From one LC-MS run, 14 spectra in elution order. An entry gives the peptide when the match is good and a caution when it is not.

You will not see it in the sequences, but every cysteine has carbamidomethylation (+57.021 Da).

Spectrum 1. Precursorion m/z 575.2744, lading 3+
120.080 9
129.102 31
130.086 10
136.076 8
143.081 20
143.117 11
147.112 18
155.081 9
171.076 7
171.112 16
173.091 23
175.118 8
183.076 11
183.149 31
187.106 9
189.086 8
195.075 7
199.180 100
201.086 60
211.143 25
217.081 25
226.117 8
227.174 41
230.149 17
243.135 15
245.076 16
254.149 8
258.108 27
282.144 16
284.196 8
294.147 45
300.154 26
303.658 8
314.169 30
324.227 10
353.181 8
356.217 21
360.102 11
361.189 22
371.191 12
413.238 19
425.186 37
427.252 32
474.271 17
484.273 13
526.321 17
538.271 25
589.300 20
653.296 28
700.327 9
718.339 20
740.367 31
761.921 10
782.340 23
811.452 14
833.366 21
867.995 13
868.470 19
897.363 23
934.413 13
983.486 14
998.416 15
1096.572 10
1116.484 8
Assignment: LIEAVAETDEDLMM(ox)K (0.95)
PTMs: oxidation on M14
Chemical formula: C72H122N16O28S2
Calculated monoisotopic mass: 1722.8056 Da
Share of listed intensity explained: 57%
Bonds covered: 12 of 14
Order taken from the database: A6-E7
Peaks accounted for: y1 +K at 147.112, y2 +M(ox) at 294.147, y3 +M at 425.186, y4 +L at 538.271, y5 +D at 653.296, y6 +E at 782.340, y7 +D at 897.363, y8 +T at 998.416, b2 +LI at 227.174, b3 +E at 356.217, b4 +A at 427.252, b5 +V at 526.321, y1-H2O at 129.102, y1-NH3 at 130.086, y2-CH4SO at 230.149, y3-CH4SO at 361.189, y4-CH4SO at 474.271, y5-CH4SO at 589.300, y6-CH4SO at 718.339, y7-CH4SO at 833.366, y8-CH4SO at 934.413, a2 at 199.180, EAV-H2O internal at 282.144, EAV internal at 300.154, IEA internal at 314.169, DED internal at 360.102, EAVA internal at 371.191, IEAV internal at 413.238
Probable co-eluting peptide: AADVPIIVAINKIDKPGANPER/4 at m/z 576.08, with b2 at 143.081, y1 at 175.118, b3 at 258.108, y7 at 740.367, y9 at 983.486, y10 at 1096.572

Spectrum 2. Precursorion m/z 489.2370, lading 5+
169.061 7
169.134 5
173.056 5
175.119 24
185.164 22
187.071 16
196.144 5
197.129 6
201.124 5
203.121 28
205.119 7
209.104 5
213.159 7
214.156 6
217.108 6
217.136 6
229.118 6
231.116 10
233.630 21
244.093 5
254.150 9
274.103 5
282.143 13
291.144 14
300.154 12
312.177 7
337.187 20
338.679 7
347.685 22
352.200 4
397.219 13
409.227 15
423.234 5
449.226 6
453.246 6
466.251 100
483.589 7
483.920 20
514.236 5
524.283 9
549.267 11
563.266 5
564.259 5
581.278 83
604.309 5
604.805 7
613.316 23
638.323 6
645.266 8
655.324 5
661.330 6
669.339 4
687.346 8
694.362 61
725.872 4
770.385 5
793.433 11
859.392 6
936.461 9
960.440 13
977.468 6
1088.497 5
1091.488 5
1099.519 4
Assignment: EGLMTTIHAYTGDQMVLDGPHR (0.90)
PTMs: none
Chemical formula: C104H164N30O34S2
Calculated monoisotopic mass: 2441.1468 Da
Share of listed intensity explained: 71%
Bonds covered: 9 of 21
Order taken from the database: E1-G2, M4-M15
Peaks accounted for: y1 +R at 175.119, y2 +H at 312.177, y3 +P at 409.227, y3^2 at 205.119, y4 +G at 466.251, y4^2 at 233.630, y5 +D at 581.278, y5^2 at 291.144, y6 +L at 694.362, y6^2 at 347.685, y7 +V at 793.433, y7^2 at 397.219, b2 +EG at 187.071, b3 +L at 300.154, y4-NH3 at 449.226, y5-H2O at 563.266, y6-H2O^2 at 338.679, b2-H2O at 169.061, b3-H2O at 282.143, b5-H2O at 514.236, b9-H2O at 936.461, b10-H2O at 1099.519, GD internal at 173.056, VL-CO internal at 185.164, LD-CO internal at 201.124, MV-CO internal at 203.121, HA internal at 209.104, VL internal at 213.159, LD internal at 229.118, MV internal at 231.116, DQ internal at 244.093, TGD internal at 274.103, TIH internal at 352.200, TIHA internal at 423.234, TTIH internal at 453.246

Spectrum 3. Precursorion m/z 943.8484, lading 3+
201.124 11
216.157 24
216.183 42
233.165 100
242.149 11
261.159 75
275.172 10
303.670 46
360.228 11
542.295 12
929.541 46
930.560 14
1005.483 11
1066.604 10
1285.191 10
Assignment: FIVADADYLKEQGVTLHPSMLLIQK (0.60) / something else (0.40)
Peaks accounted for: y2 +QK at 275.172, y8 at 929.541, y9 +H at 1066.604, y23^2 at 1285.191, b2 +FI at 261.159, b3 +V at 360.228, a2 at 233.165, VT internal at 201.124, IQ internal at 242.149

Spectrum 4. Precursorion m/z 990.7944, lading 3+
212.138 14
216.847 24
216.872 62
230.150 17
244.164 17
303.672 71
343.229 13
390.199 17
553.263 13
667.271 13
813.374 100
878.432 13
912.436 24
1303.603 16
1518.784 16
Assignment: TKLNNYYLEMMEHYLDVPYYNEK (0.90)
PTMs: none
Chemical formula: C136H196N30O41S2
Calculated monoisotopic mass: 2969.3616 Da
Share of listed intensity explained: 53%
Bonds covered: 7 of 22
Order taken from the database: T1-K2, N4-H13, Y14-D16, P18-Y19, N21-K23
Peaks accounted for: y3 +NEK at 390.199, y4 +Y at 553.263, y6 +PY at 813.374, y7 +V at 912.436, y10 +YLD at 1303.603, b2 +TK at 230.150, b3 +L at 343.229, b2-H2O at 212.138, PYYNE internal at 667.271

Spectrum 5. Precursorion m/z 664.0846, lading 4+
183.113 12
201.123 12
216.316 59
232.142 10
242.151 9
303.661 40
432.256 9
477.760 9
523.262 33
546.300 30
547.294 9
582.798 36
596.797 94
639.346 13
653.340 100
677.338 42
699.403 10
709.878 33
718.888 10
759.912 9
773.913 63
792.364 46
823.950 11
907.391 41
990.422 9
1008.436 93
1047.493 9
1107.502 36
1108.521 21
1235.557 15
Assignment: SRRGELVSCFLIQVTDDMNSIGR (0.99)
PTMs: only the fixed ones
Chemical formula: C110H185N35O37S2
Calculated monoisotopic mass: 2652.3112 Da
Share of listed intensity explained: 74%
Bonds covered: 12 of 22
Order taken from the database: S1-C9, S20-I21, G22-R23
Peaks accounted for: y2 +GR at 232.142, y4 +SI at 432.256, y5 +N at 546.300, y6 +M at 677.338, y7 +D at 792.364, y8 +D at 907.391, y9 +T at 1008.436, y10 +V at 1107.502, y11 +Q at 1235.557, b9^2 at 523.262, b10^2 +F at 596.797, b11^2 +L at 653.340, b12^2 +I at 709.878, b13^2 +Q at 773.913, y9-H2O at 990.422, VT-H2O internal at 183.113, VT internal at 201.123, IQ internal at 242.151

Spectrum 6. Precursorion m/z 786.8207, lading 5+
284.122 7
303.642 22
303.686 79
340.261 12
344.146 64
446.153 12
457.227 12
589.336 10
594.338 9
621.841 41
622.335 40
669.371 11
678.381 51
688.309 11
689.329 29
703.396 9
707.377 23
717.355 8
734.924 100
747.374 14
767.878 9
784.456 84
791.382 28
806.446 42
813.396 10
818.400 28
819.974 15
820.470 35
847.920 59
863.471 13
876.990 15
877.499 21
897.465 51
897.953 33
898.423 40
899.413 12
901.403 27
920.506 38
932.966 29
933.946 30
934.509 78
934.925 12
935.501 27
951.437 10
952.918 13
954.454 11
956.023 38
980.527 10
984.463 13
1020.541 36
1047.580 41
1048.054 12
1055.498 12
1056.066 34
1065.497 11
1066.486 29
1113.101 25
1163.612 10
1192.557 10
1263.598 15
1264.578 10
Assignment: VNVVHSAVGAINESDITLAEASNAVIIGFNVRPTPQAR (0.90)
PTMs: none
Chemical formula: C171H281N51O55
Calculated monoisotopic mass: 3929.0759 Da
Share of listed intensity explained: 42%
Bonds covered: 16 of 37
Order taken from the database: V1-A7, N12-L18, G28-R32, P33-R38
Peaks accounted for: y6 at 669.371, y11^2 at 621.841, y12^2 +I at 678.381, y13^2 +I at 734.924, y14^2 +V at 784.456, y15^2 +A at 819.974, y16^2 +N at 876.990, y17^2 +S at 920.506, y18^2 +A at 956.023, y19^2 +E at 1020.541, y20^2 +A at 1056.066, b7 at 707.377, b8 +V at 806.446, b9 +G at 863.471, b10 +A at 934.509, b11 +I at 1047.580, NESD internal at 446.153, y16^2 isotope at 877.499

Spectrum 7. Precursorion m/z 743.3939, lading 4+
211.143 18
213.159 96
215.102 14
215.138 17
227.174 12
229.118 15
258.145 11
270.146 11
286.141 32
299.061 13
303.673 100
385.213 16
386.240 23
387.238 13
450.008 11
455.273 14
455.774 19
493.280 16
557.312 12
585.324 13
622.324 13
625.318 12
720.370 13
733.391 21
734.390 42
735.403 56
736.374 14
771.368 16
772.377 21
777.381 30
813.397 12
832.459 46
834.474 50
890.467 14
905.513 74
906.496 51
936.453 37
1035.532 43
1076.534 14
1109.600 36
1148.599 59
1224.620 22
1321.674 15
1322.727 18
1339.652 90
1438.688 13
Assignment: IVLSSYKDIEVVDAVDDGFAVLESMKK (0.90)
PTMs: none
Chemical formula: C133H216N30O44S
Calculated monoisotopic mass: 2969.5307 Da
Share of listed intensity explained: 49%
Bonds covered: 11 of 26
Order taken from the database: I1-V2, L3-D8, I9-E10, V11-V15, G18-F19, S24-K27
Peaks accounted for: y4 at 493.280, y5 +E at 622.324, y6 +L at 735.403, y7 +V at 834.474, y8 +A at 905.513, y10 +GF at 1109.600, y11 +D at 1224.620, y12 +D at 1339.652, b2 +IV at 213.159, b8 at 906.496, b10 +IE at 1148.599, b7-H2O^2 at 387.238, VD internal at 215.102, DI internal at 229.118, VDA internal at 286.141

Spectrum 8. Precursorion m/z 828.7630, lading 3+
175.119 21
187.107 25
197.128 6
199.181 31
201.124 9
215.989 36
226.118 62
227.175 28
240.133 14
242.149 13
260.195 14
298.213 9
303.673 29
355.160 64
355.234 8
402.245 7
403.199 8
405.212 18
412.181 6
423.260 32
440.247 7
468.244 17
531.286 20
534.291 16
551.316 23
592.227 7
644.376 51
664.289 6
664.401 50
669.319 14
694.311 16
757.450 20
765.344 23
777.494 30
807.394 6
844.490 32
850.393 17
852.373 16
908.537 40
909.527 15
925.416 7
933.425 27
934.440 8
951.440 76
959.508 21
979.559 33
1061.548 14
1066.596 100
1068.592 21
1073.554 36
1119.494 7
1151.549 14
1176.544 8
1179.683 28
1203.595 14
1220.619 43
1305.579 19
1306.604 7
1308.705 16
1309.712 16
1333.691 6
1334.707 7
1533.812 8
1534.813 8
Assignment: LIAYVSQDNFLFNDSILENIR (0.99)
PTMs: none
Chemical formula: C113H174N28O35
Calculated monoisotopic mass: 2483.2696 Da
Share of listed intensity explained: 24%
Bonds covered: 12 of 20
Order taken from the database: Y4-F10, N19-I20
Peaks accounted for: y1 +R at 175.119, y3 +NI at 402.245, y4 +E at 531.286, y5 +L at 644.376, y6 +I at 757.450, y7 +S at 844.490, y8 +D at 959.508, y9 +N at 1073.554, y10 +F at 1220.619, y11 +L at 1333.691, b2 +LI at 227.175, b3 +A at 298.213, y10-NH3 at 1203.595, a2 at 199.181

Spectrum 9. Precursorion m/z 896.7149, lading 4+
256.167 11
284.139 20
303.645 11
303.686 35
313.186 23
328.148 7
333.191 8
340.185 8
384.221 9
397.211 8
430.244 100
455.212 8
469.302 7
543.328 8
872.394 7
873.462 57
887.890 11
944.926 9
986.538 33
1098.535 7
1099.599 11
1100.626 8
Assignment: ALAQLTPEIDAFYQKHWDEDILLGCILPWK (0.60) / something else (0.40)
Peaks accounted for: y2 +WK at 333.191, y3 +P at 430.244, y4 +L at 543.328, y7 +GCI at 873.462, y8 +L at 986.538, b3 +ALA at 256.167, b4 +Q at 384.221, PW internal at 284.139, LAQ internal at 313.186, TPE internal at 328.148, PEI internal at 340.185, PEID internal at 455.212

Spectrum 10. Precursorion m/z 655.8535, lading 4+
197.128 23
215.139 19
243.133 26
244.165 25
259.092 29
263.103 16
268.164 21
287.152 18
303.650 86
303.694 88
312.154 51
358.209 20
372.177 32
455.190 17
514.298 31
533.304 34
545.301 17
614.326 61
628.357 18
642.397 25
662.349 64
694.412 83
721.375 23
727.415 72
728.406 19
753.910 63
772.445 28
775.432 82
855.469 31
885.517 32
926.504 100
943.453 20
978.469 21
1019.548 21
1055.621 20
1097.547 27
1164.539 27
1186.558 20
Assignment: EELIDMLVKPADNILAQLQQNPK (0.90)
PTMs: none
Chemical formula: C115H194N30O37S
Calculated monoisotopic mass: 2619.3942 Da
Share of listed intensity explained: 26%
Bonds covered: 8 of 22
Order taken from the database: I4-L15, P22-K23
Peaks accounted for: y2 +PK at 244.165, y3 +N at 358.209, y5 +QQ at 614.326, y6 +L at 727.415, y7 +Q at 855.469, y8 +A at 926.504, b2 +EE at 259.092, b3 +L at 372.177
Probable co-eluting peptide: VPAILEAVESVVGRPAFVSFDADKLEGSLTR/5 at m/z 655.36, with b2 at 197.128, b3 at 268.164, y5 at 533.304, y6 at 662.349, b7 at 694.412, y7 at 775.432

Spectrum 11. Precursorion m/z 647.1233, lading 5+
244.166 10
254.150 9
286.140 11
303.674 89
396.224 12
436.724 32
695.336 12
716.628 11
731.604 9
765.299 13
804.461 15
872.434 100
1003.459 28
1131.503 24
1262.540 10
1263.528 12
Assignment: IPGQPSDYSEGMIASLLALADVMPTGYHAAR (0.60) / something else (0.40)
Peaks accounted for: y8 at 872.434, y8^2 at 436.724, y9 +M at 1003.459, b4 at 396.224, b7 +PSD at 695.336, b11 at 1131.503, b12 +M at 1262.540, ADV internal at 286.140

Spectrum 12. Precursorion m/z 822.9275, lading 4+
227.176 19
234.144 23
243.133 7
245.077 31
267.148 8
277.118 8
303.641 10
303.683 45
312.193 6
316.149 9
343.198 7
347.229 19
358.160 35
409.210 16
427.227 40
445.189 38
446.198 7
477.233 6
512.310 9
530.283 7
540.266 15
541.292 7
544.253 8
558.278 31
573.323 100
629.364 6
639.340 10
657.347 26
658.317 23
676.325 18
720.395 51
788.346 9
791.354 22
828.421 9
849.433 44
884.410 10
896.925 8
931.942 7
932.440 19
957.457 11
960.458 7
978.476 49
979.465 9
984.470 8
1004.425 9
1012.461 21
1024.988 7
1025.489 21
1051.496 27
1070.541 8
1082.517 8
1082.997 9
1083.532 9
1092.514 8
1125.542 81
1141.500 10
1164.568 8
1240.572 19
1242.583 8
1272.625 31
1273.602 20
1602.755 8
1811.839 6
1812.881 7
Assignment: IIMLTGPVEDNMANSIIAQLLFLDAQDNTK (0.90)
PTMs: none
Chemical formula: C144H238N36O47S2
Calculated monoisotopic mass: 3287.6782 Da
Share of listed intensity explained: 13%
Bonds covered: 8 of 29
Order taken from the database: M3-G6, P7-Q19, F22-L23, A25-Q26, D27-K30
Peaks accounted for: y4 at 477.233, y6 +AQ at 676.325, y7 +D at 791.354, y9 +FL at 1051.496, y10 +L at 1164.568, y11^2 +L at 639.340, b2 +II at 227.176, b6 at 629.364, y6-H2O at 658.317, y23-NH3^2 at 1273.602
Probable co-eluting peptide: SIDEIVPLTDLFFEEFPELSK/3 at m/z 823.43, with y2 at 234.144, b3 at 316.149, y3 at 347.229, b4 at 445.189, b5 at 558.278, y5 at 573.323, b6 at 657.347, y6 at 720.395, y7 at 849.433, y8 at 978.476, y9 at 1125.542

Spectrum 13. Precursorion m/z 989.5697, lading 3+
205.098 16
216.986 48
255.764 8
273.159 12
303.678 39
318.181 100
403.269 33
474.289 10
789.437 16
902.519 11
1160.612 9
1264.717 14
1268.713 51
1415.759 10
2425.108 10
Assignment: FGLIPEFIGRLPVLAALEQLTVDDLVK (0.60) / something else (0.40)
Peaks accounted for: y4 at 474.289, y7 +TVD at 789.437, y8 +L at 902.519, y23^2 at 1268.713, b2 +FG at 205.098, b3 +L at 318.181

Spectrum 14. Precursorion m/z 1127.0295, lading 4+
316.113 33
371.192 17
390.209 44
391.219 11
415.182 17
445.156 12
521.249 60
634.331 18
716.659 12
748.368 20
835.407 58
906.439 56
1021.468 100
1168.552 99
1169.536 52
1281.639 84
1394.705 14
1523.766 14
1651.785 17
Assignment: GEKVDFEGENQAM(ox)SDFIEEQTQVLLEQILFDASNLMTNR (0.90)
PTMs: oxidation on M13
Chemical formula: C193H302N50O70S2
Calculated monoisotopic mass: 4504.1050 Da
Share of listed intensity explained: 84%
Bonds covered: 11 of 38
Order taken from the database: G1-L25, E26-Q27, T37-R39
Peaks accounted for: y3 +TNR at 390.209, y4 +M at 521.249, y5 +L at 634.331, y6 +N at 748.368, y7 +S at 835.407, y8 +A at 906.439, y9 +D at 1021.468, y10 +F at 1168.552, y11 +L at 1281.639, y12 +I at 1394.705, y14 +EQ at 1651.785, EGE internal at 316.113, LEQ internal at 371.192

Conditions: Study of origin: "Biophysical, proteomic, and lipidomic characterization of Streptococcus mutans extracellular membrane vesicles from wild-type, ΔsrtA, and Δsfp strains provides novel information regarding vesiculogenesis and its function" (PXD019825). The biological material was derived from Streptococcus mutans serotype C. Experimental condition: material: cytoplasmic membrane; medium: Terleckyj defined medium; genotype: wild type. The protease used was trypsin. Which instrument? Q Exactive HF.